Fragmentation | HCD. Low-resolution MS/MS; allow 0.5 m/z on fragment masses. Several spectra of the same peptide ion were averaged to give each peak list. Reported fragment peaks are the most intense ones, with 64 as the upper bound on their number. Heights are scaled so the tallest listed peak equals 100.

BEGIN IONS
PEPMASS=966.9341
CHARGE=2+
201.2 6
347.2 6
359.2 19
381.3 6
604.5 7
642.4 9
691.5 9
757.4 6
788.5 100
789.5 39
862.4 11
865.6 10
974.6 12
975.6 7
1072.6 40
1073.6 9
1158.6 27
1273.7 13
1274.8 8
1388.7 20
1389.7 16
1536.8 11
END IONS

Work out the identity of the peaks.
201.2: y2-NH3
347.2: y3
381.3: b4-NH3
604.5: y6
642.4: b6-H2O
691.5: y7
757.4: b7-H2O
788.5: y8
789.5: y8 13C
862.4: b8
974.6: y9
975.6: y9 13C
1158.6: y11
1273.7: y12
1274.8: y12 13C
1388.7: y13
1389.7: y13 13C

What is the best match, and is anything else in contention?
ADPNFDDSPWPSVSAEAK, 99%

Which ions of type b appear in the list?
b8.

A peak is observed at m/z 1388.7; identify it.
Peak m/z 1388.7 -> y13: the last 13 residues (DDSPWPSVSAEAK), charge 1+.

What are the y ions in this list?
y3, y6, y7, y8, y9, y11, y12 and y13.

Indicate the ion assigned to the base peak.
That's y8 at m/z 788.5, in other words the last 8 residues (PSVSAEAK), charge 1+.